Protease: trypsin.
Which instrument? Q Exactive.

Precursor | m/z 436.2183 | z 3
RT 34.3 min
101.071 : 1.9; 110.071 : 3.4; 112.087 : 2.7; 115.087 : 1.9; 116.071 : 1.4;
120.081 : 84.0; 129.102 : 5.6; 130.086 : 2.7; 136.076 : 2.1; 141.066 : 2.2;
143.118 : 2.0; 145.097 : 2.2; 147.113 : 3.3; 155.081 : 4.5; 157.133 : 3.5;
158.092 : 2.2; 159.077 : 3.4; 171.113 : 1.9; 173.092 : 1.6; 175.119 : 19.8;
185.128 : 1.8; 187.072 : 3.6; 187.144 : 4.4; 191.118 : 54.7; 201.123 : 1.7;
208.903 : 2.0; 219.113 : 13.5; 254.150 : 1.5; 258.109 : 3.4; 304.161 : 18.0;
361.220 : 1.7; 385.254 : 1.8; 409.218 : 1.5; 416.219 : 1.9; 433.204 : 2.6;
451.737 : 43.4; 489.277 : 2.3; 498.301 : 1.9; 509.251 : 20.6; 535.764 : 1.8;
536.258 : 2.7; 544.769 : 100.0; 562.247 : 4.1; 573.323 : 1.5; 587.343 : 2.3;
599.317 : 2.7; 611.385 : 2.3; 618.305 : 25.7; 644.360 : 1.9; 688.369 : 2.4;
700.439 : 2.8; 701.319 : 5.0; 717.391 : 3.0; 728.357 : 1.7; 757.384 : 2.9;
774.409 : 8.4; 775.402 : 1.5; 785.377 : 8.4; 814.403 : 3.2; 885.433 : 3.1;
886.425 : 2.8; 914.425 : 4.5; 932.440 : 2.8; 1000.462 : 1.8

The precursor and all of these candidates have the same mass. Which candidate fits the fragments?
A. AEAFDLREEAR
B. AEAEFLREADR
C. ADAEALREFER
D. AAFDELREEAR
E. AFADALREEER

E fits best. Totals of matched b and y ions: 3 for A, 4 for B, 5 for C, 5 for D and 10 for E.

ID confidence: confident
Identified fragments: 175.119 (y1); 304.161 (y2); 433.204 (y3); 562.247 (y4); 416.219 (y6^2); 451.737 (y7^2); 509.251 (y8^2); 544.769 (y9^2); 618.305 (y10^2); 219.113 (b2); 158.092 (y1-NH3); 701.319 (y5-NH3); 814.403 (y6-NH3); 1000.462 (y8-NH3); 535.764 (y9-H2O^2); 536.258 (y9-NH3^2); 191.118 (a2); 157.133 (int. AL-CO); 159.077 (int. AD-CO); 185.128 (int. AL); 187.072 (int. AD); 258.109 (int. ADA); 112.087 (imm R-NH3); 120.081 (imm F)